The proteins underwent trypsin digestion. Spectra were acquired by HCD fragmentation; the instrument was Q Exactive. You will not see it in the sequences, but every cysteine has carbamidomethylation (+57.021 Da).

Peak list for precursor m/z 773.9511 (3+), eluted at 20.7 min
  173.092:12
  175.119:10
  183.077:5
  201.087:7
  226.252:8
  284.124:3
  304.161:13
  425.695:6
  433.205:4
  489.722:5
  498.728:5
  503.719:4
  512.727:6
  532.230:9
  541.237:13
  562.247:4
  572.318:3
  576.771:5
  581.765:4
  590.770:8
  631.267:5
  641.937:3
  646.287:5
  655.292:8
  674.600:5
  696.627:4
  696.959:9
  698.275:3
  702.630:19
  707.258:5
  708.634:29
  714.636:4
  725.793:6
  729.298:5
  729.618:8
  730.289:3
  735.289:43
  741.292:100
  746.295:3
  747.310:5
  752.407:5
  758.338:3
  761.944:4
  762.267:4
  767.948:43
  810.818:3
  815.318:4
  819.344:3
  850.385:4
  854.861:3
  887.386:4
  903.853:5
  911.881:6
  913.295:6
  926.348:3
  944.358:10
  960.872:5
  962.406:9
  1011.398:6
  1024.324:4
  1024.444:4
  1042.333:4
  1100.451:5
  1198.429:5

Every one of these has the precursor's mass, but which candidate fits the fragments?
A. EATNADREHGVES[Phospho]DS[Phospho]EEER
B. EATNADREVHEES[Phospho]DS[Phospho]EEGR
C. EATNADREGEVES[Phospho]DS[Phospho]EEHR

Select A (EATNADREHGVES[Phospho]DS[Phospho]EEER).

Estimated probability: 0.99
Fragment assignments:
173.092 → a2
175.119 → y1
183.077 → b2-H2O
201.087 → b2
284.124 → b3-H2O
304.161 → y2
433.205 → y3
503.719 → b9-H2O^2
512.727 → b9^2
532.230 → b10-H2O^2
541.237 → b10^2
562.247 → y4
581.765 → b11-H2O^2
590.770 → b11^2
631.267 → y5-H3PO4
646.287 → b12-H2O^2
655.292 → b12^2
707.258 → y17^3
741.292 → p-H3PO4^3
746.295 → y6-H3PO4
747.310 → b14-H3PO4^2
758.338 → b7
767.948 → p-H2O^3
810.818 → y13-H3PO4^2
887.386 → b8
903.853 → y15-H3PO4^2
913.295 → y7-H3PO4
960.872 → y16-H3PO4^2
1011.398 → y17-H3PO4^2
1024.444 → b9
1042.333 → y8-H3PO4
1198.429 → y10-H3PO4